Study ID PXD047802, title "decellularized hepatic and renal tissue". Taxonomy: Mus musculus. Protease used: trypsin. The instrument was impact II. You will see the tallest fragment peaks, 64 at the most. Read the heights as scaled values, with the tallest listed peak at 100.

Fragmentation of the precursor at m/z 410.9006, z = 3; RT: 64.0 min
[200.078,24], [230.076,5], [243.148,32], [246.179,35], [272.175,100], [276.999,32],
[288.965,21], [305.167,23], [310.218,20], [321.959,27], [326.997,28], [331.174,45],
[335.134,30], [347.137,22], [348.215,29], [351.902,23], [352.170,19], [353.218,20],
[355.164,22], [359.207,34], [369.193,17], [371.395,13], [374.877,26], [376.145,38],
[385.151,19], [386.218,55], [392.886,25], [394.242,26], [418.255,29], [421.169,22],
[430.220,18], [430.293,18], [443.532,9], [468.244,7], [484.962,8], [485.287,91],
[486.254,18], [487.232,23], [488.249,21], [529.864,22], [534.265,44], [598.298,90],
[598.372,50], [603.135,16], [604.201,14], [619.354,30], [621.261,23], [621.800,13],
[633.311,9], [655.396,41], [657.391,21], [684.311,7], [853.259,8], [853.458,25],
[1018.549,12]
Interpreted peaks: 272.175 is y2 +PR, 386.218 is y3 +N, 485.287 is y4 +V, 243.148 is y4++, 598.372 is y5 +L, 655.396 is y6 +G, 1018.549 is y9 +FDT, 369.193 is y3-NH3, 853.458 is y8-H2O
Putative IDs:
#1 VLFDTGLVNPR, probability 99%
Molecular formula: C56H91N15O16
Mass error: +2.6 ppm
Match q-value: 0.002
From protein: Nidogen-1 (Nid1, P10493)
Observed mass: 1229.680 Da
Stretches of unproven order: V1-L2, F3-T5, P10-R11